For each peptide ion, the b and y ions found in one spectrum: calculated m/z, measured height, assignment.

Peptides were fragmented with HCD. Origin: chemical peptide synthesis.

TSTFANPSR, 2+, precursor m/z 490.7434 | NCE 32
```
175.1190 ... 143 <y1>
189.0870 ... 253 <b2>
237.1270 ... 23 <y4++>
346.1797 ... 71 <y6++>
359.2037 ... 392 <y3>
473.2467 ... 523 <y4>
544.2838 ... 999 <y5>
622.2831 ... 35 <b6>
691.3522 ... 698 <y6>
792.3999 ... 630 <y7>
879.4319 ... 88 <y8>
```

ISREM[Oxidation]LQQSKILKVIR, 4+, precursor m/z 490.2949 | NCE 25
```
175.1190 ... 35 <y1>
194.1394 ... 18 <y3++>
201.1234 ... 19 <b2>
258.1868 ... 13 <y4++>
288.2030 ... 33 <y2>
314.7289 ... 18 <y5++>
317.1549 ... 59 <b5++>
357.2245 ... 6 <b3>
362.2449 ... 6 <y9+++>
371.2709 ... 17 <y6++>
373.6969 ... 44 <b6++>
387.2714 ... 76 <y3>
404.9311 ... 16 <y10+++>
435.3184 ... 18 <y7++>
437.7262 ... 101 <b7++>
442.6258 ... 24 <y11+++>
444.2431 ... 15 <b11+++>
478.8344 ... 125 <y8++>
481.9378 ... 7 <b12+++>
491.6376 ... 11 <y12+++>
501.7555 ... 26 <b8++>
515.3664 ... 57 <y4>
524.6361 ... 13 <b13+++>
534.6517 ... 6 <y13+++>
542.8637 ... 323 <y9++>
545.2715 ... 10 <b9++>
557.6589 ... 6 <b14+++>
586.6855 ... 123 <y14+++>
595.3536 ... 7 <b15+++>
606.8929 ... 126 <y10++>
609.3190 ... 27 <b10++>
615.6962 ... 999 <y15+++>
628.4504 ... 26 <y5>
663.4350 ... 33 <y11++>
665.8610 ... 37 <b11++>
722.4030 ... 25 <b12++>
741.5345 ... 12 <y6>
746.3865 ... 42 <b6>
786.4505 ... 16 <b13++>
874.4451 ... 10 <b7>
```

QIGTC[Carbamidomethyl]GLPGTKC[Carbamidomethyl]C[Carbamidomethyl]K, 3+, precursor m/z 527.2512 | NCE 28
```
147.1128 ... 98 <y1>
242.1499 ... 72 <b2>
299.1714 ... 16 <b3>
307.1435 ... 28 <y2>
348.6620 ... 15 <y5++>
377.1727 ... 18 <y6++>
400.2191 ... 20 <b4>
425.6991 ... 999 <y7++>
467.1741 ... 58 <y3>
482.2411 ... 60 <y8++>
510.7519 ... 450 <y9++>
590.7672 ... 575 <y10++>
617.2712 ... 41 <b6>
641.2911 ... 95 <y11++>
669.8018 ... 764 <y12++>
696.3168 ... 30 <y5>
726.3438 ... 109 <y13++>
753.3382 ... 116 <y6>
850.3910 ... 775 <y7>
1020.4965 ... 33 <y9>
```